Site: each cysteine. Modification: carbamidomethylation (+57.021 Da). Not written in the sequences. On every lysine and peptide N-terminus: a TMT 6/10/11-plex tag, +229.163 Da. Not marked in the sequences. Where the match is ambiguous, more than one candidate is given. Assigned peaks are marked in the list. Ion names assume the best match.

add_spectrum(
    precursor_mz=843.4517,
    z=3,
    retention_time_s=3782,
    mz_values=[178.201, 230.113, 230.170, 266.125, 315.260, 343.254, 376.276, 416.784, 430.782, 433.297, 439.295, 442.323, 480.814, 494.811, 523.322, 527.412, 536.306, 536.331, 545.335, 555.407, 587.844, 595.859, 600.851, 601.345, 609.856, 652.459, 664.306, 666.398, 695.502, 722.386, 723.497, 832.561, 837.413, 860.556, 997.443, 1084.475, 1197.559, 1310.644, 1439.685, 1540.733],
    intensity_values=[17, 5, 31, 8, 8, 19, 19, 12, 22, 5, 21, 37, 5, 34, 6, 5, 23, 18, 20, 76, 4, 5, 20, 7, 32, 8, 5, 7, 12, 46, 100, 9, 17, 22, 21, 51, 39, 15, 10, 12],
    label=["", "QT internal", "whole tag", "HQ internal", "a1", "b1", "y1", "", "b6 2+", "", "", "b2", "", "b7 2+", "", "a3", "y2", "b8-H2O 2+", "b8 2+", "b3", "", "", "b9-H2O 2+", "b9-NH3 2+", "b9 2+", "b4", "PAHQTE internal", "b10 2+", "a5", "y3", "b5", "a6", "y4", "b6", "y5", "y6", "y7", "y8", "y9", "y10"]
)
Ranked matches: {"IVIPAHQTEILSCDWCK": "99%"}
Mods: only the fixed ones
Cleavages seen: 16 of 16
Protein match: Peroxisomal targeting signal 2 receptor (Pex7, P97865)
Location: 187-203
Organism: Mus musculus

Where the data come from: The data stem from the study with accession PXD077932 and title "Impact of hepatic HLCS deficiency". The sample comes from Mus musculus. Conditions of this sample: run type: fraction series; material: liver; genotype: Hlcs floxed; time: 24 h fasted; tmt mix: eGFP-injected control and iCre-injected Hlcs liver knockout; fraction: 10. Proteins were digested with trypsin. Mass spectrometer Orbitrap Fusion Lumos, fragmentation HCD.